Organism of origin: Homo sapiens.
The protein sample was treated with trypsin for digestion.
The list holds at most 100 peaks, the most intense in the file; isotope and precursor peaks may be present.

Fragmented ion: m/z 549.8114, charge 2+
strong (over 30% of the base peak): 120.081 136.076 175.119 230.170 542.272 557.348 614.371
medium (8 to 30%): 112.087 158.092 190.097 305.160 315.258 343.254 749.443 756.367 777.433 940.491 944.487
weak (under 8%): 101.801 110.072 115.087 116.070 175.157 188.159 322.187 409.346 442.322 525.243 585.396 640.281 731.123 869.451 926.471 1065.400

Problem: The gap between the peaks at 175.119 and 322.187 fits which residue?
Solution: Between the peaks lies a gap of 147.068, matching phenylalanine (F), for which the residue mass is 147.068.

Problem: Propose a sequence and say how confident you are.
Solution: [TMT6plex]-LVDGYFR
Posterior probability: 99%

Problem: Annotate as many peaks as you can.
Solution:
112.087,imm(R-NH3)
120.081,imm(F)
136.076,imm(Y)
158.092,y1-NH3
175.119,y1
230.170,cleaved tag
305.160,y2-NH3
315.258,a1
322.187,y2
343.254,b1
442.322,b2
525.243,y4-NH3
542.272,y4
557.348,b3
614.371,b4
749.443,a5
756.367,y6
777.433,b5

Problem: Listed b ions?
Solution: b1, b2, b3, b4 and b5.